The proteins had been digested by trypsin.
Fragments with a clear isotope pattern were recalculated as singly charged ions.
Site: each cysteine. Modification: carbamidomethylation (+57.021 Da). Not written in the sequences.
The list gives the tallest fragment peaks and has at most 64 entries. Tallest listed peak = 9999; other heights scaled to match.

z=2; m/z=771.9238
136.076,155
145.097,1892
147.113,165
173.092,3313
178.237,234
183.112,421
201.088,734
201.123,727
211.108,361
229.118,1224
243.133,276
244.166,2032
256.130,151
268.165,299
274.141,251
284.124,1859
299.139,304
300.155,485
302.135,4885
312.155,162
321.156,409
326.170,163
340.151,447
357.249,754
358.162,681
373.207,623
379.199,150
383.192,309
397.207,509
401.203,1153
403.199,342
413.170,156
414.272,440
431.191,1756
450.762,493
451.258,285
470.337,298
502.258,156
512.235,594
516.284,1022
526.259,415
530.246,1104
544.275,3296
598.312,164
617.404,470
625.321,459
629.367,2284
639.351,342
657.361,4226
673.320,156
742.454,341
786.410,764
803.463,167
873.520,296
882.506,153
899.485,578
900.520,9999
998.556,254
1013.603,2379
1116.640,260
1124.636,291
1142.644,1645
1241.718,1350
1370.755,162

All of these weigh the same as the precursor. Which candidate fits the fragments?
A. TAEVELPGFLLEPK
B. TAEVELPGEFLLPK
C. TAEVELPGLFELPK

Answer: B, TAEVELPGEFLLPK.

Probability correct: 99%
Ions assigned: 145.097: a2, 147.113: y1, 173.092: b2, 201.088: internal-AE, 201.123: internal-EV-CO, 211.108: internal-EV-H2O, 229.118: internal-EV, 243.133: internal-EL, 244.166: y2, 268.165: internal-LPG, 274.141: a3, 284.124: b3-H2O, 300.155: internal-AEV, 302.135: b3, 340.151: internal-EVE-H2O, 357.249: y3, 358.162: internal-EVE, 373.207: a4, 383.192: b4-H2O, 397.207: internal-ELPG, 401.203: b4, 431.191: internal-PGEF, 450.762: y8++, 470.337: y4, 512.235: b5-H2O, 530.246: b5, 544.275: internal-PGEFL, 617.404: y5, 625.321: b6-H2O, 657.361: internal-PGEFLL, 803.463: y7, 882.506: y8-H2O, 900.520: y8, 1013.603: y9, 1124.636: y10-H2O, 1142.644: y10, 1241.718: y11, 1370.755: y12